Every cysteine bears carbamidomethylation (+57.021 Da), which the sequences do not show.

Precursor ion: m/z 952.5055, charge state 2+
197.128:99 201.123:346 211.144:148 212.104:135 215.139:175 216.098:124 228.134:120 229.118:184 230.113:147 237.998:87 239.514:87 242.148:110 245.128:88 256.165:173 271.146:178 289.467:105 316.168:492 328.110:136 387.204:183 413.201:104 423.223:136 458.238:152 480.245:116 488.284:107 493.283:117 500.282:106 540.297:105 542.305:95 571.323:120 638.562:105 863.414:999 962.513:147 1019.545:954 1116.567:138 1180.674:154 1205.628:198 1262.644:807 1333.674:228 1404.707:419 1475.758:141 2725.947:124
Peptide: LAMLAAAGWPLSELFDAK
Reliability: 0.90
Alternative assignments: none in contention
Intensity explained: 51%
Backbone bonds with an ion: 8 of 17
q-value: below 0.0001
Source protein: Protein fucoxanthin chlorophyll a/c protein (Lhcr6, B7G4U8)
Position in protein: 107-124
Measured neutral mass: 1902.996 Da
Order not shown by the fragments: L1-M3, P10-L14, F15-K18
Fragment matches: y4 (480.245) | y9 (1019.545) | y10 (1205.628) | y11 (1262.644) | y12 (1333.674) | y13 (1404.707) | y14 (1475.758) | b3 (316.168) | b5 (500.282) | b6 (571.323) | y2-NH3 (201.123) | internal-PL (211.144) | internal-LAA (256.165) | internal-AMLA (387.204)

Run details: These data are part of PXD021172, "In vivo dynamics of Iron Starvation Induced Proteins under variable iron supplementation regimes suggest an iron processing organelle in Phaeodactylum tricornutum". This one is from Phaeodactylum tricornutum. The digestion used trypsin. Run on Q Exactive Plus.